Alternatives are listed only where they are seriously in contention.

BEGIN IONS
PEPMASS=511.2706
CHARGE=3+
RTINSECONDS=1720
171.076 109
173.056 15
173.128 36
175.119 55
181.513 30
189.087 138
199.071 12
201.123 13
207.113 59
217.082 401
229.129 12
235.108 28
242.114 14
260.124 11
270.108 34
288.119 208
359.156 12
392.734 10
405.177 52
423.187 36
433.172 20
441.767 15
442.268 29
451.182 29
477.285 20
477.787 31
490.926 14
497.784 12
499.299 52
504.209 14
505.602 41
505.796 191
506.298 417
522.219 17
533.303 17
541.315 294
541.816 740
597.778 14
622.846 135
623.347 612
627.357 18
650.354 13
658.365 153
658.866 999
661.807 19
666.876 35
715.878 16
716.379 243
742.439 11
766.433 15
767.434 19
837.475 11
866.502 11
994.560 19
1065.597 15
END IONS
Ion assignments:
- y1 +R, 175.119
- y5, 499.299
- y6 +Q, 627.357
- y8++ +VR, 441.767
- y9++ +A, 477.285
- y10++ +G, 505.796
- y11++ +A, 541.315
- y12++ +Y, 622.846
- y13++ +A, 658.365
- y14++ +D, 715.878
- b2 +TD, 217.082
- b3 +A, 288.119
- b4 +Y, 451.182
- b5 +A, 522.219
- y2-NH3, 229.129
- y7-NH3, 766.433
- b2-H2O, 199.071
- b3-H2O, 270.108
- b4-H2O, 433.172
- b5-H2O, 504.209
- a2, 189.087
- a3, 260.124
- a4, 423.187
Sequence: TDAYAGAVRQPGVAR, probability 0.99
Modified residues: none
Formula: C65H106N22O21
Monoisotopic mass: 1530.7903 Da
Mass error: -0.2 ppm
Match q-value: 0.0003
Protein match: FAD dependent oxidoreductase domain-containing protein (CHLRE_06g310950v5, A0A2K3DRP2)
Precursor neutral mass: 1530.790 Da
Stretches of unproven order: V8-R9, P11-A14

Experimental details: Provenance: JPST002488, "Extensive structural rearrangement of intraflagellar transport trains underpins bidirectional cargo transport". Sample: Chlamydomonas reinhardtii. The study determines the structure of retrograde intraflagellar transport trains in Chlamydomonas cilia using cryo-electron tomography and in situ cross-linking mass spectrometry. Cilia from a temperature-sensitive dynein-2 mutant, shifted to the restrictive temperature to enrich retrograde trains, were cross-linked with DSSO during deciliation. Size-exclusion fractions of the digest were analysed by LC-MS in two independent preparations. Recorded for this sample: strain: CC-4422 (dhc1b-3, mt+); genotype: dhc1b-3 temperature-sensitive dynein-2 heavy chain mutant; material: cilia; treatment: 34 °C for 10 hours, in situ DSSO cross-linking; medium: Tris-acetate-phosphate (TAP); extract: DSSO cross-linked peptides, size exclusion chromatography fraction; fraction: SEC B12. Proteolytic enzyme: trypsin. The mass spectrometer was Orbitrap Eclipse.